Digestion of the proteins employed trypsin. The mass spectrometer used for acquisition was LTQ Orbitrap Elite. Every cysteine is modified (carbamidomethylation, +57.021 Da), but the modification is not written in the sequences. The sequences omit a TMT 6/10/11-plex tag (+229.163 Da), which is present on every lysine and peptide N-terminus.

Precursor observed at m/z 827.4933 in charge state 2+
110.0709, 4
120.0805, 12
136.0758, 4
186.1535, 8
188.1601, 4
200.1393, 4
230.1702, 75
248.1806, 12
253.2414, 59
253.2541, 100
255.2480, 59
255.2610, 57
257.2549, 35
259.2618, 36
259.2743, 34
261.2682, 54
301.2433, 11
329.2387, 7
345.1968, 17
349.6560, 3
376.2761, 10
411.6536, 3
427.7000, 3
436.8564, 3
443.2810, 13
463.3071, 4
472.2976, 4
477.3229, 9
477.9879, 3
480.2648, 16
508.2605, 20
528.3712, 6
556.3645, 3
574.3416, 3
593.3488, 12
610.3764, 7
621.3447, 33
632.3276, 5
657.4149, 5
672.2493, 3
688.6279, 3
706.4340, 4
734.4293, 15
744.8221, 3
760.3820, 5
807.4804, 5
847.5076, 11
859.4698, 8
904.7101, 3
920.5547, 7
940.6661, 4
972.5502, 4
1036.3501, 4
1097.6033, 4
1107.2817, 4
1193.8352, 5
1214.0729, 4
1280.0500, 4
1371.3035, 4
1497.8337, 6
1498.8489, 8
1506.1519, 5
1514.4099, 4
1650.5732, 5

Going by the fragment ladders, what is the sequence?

The precursor has m/z 827.4933 and charge 2+, which gives a neutral mass of 1652.972 Da.

y series, read from the C-terminus, starting from water plus a proton (19.018):
y1 376.2761: +357.2583 = K(+229.16)
y2 477.3229: +101.0468 = T
y? 807.4804: +330.1575 = unidentified residues
y? 920.5547: +113.0743 = L/I
From the end of the y ladder to the whole peptide (MH+): 733.42 = unidentified residues

b-ion ladder, read starting at the N-terminus, from a single proton (1.007):
b1 345.1968: +344.1895 = D with the terminal +229.16
b2 508.2605: +163.0637 = Y
b3 621.3447: +113.0842 = L/I
b4 734.4293: +113.0846 = L/I
b5 847.5076: +113.0783 = L/I

That gives DYLLL<330.1575>TK; these steps do not settle the rest. L stands for leucine or isoleucine, which have the same mass.

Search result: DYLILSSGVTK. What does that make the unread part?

Gap 330.1575 -> SSGV (330.154)
Total: 1652.975 Da calculated, 1652.972 Da from the precursor.

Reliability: almost certain, 99%
Peak labels: cleaved tag (230.1702) | b3 (621.3447) | b2 (508.2605) | b1 (345.1968) | a2 (480.2648) | b4 (734.4293) | a3 (593.3488) | b5 (847.5076) | y1 (376.2761) | y2 (477.3229) | y7 (920.5547) | y6 (807.4804) | immonium Y (136.0758) | a4 (706.4340)
Probably co-isolated: VNLTSDIAFSK, charge 2, m/z 826.99; its peaks: b2 (443.2810) | y2 (463.3071) | b3 (556.3645) | y3 (610.3764) | b4 (657.4149) | b6 (859.4698) | b7 (972.5502) | y8 (1097.6033)